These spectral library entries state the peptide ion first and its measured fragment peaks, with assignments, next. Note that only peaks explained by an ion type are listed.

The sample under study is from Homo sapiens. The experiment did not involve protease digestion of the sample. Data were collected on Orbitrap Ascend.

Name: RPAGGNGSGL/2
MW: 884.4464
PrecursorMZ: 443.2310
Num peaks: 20
132.102 229 y1
171.113 101 y2-H2O
189.124 345 y2
254.161 44 b2
277.144 41 b6²⁺
305.656 81 b7²⁺
325.198 56 b3
368.678 77 b9-H2O²⁺
439.243 43 b5
525.293 43 a6
553.285 128 b6
582.309 83 a7
610.305 284 b7
669.341 352 a8
679.327 372 b8-H2O
680.315 63 b8-NH3
697.338 819 b8
726.365 197 a9
737.329 246 b9-NH3
754.359 999 b9
Assignment confidence: 0.99

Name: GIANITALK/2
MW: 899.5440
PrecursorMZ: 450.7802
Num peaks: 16
129.102 72 y1-H2O
130.086 74 y1-NH3
143.118 623 a2
147.113 63 y1
171.113 56 b2
242.150 105 b3
260.197 29 y2
331.234 68 y3
356.196 30 b4
400.221 23 int ANIT
432.282 155 y4
545.366 109 y5
641.403 73 y6-H2O
659.414 241 y6
713.422 45 y7-NH3
730.447 999 y7
Assignment confidence: 0.99

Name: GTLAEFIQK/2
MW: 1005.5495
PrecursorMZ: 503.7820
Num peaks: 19
120.081 603 imm(F)
129.102 127 y1-H2O
130.086 34 y1-NH3
147.113 40 y1
254.150 173 b3-H2O
257.161 70 y2-H2O
258.145 111 y2-NH3
275.172 70 y2
343.198 29 b4
348.157 58 int AEF
371.229 41 y3-NH3
388.256 50 y3
461.240 54 int LAEF
535.323 180 y4
646.357 36 y5-H2O
664.366 450 y5
735.403 999 y6
842.440 101 b8-H2O
848.487 554 y7
Assignment confidence: 0.99

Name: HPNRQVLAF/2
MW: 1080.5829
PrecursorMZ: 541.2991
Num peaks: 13
110.071 584 imm(H)
120.081 783 imm(F)
166.087 114 y1
235.119 98 b2
237.123 56 y2
366.699 151 b6²⁺
472.770 130 y8²⁺
732.385 67 b6
830.455 104 y7-NH3
845.475 287 b7
847.480 155 y7
916.513 520 b8
944.534 999 y8
Assignment confidence: 0.98

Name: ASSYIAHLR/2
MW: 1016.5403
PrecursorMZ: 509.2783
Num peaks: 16
110.071 84 imm(H)
136.076 268 imm(Y)
159.077 169 b2
175.120 153 y1
228.099 124 b3-H2O
288.203 90 y2
305.196 122 y5²⁺
386.728 180 y6²⁺
391.162 128 b4-H2O
425.262 202 y3
496.300 999 y4
609.383 826 y5
772.451 358 y6
841.465 122 y7-H2O
859.486 840 y7
946.511 395 y8
Assignment confidence: 0.99